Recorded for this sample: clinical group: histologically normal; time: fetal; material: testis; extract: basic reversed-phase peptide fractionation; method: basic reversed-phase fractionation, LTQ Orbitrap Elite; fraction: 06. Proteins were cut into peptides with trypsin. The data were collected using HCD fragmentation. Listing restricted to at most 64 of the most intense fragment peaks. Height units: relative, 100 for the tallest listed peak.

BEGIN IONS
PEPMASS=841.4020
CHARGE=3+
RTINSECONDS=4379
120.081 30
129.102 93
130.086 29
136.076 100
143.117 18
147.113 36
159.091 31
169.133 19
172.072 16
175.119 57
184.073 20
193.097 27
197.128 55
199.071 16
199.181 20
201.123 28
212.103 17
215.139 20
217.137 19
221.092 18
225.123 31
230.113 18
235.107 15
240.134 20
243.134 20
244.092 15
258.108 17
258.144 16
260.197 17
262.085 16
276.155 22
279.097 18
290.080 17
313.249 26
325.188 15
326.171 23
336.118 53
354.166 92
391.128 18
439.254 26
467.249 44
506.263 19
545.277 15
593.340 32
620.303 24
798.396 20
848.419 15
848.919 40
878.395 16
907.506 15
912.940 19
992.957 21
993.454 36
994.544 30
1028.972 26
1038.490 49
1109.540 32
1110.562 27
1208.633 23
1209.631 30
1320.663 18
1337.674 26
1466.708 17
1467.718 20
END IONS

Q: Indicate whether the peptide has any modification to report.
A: The answer is yes: cyclisation to pyroglutamate on the N-terminus and carbamidomethylation on C6.

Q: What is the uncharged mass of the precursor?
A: 2521.184 Da, calculated as (m/z − 1.00728) × 3.

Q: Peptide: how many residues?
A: It contains 21 residues.

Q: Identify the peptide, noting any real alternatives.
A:
- (pyro)-QLELAC(cam)ETQEEVDSWKASFLR, 99%

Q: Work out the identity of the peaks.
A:
* 120.081 = imm F
* 159.091 = imm W
* 175.119 = y1
* 197.128 = a2
* 225.123 = b2
* 326.171 = a3
* 354.166 = b3
* 391.128 = int C(cam)ET
* 439.254 = a4
* 467.249 = b4
* 593.340 = y5
* 848.419 = y14²⁺
* 907.506 = y7
* 912.940 = y15²⁺
* 992.957 = y16²⁺
* 993.454 = y16²⁺ isotope
* 994.544 = y8
* 1208.633 = y10
* 1209.631 = y10 isotope
* 1320.663 = y11-NH3
* 1337.674 = y11

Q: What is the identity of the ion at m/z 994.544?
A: Peak at m/z 994.544, assigned y8: the last 8 residues (SWKASFLR), charge 1+.

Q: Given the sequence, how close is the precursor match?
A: m/z calculated: 841.4004. Resulting error: +1.8 ppm.